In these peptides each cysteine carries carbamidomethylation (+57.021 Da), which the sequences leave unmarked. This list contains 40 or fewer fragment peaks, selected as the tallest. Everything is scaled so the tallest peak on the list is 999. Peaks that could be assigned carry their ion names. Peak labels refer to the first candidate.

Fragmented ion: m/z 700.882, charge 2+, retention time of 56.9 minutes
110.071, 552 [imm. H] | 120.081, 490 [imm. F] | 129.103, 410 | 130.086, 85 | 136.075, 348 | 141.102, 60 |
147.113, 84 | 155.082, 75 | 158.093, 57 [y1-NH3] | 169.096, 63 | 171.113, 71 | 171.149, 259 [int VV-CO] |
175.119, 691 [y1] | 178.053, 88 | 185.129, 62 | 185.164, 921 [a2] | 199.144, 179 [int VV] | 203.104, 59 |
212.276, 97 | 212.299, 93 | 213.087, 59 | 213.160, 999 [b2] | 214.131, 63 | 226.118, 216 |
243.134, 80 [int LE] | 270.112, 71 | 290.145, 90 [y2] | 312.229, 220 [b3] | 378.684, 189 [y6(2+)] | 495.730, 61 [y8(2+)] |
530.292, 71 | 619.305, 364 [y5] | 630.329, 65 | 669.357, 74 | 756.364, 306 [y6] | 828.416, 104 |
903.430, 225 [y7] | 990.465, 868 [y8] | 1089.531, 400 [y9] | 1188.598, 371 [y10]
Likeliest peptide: LVVVSFHSLEDR
Conf.: 99%
Formula: C63H101N17O19
Backbone bonds with an ion: 8 of 11
Order taken from the database: L1-V2, S8-E10

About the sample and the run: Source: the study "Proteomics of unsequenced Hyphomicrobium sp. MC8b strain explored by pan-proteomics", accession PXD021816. The sample was taken from Hyphomicrobium sp. MC8b. Sample conditions: strain: MC8b; material: cells; medium: mineral minimal medium; time: exponential phase; genome: PRJEB40967. Digestion protease: trypsin. What were the spectra measured on? Q Exactive HF.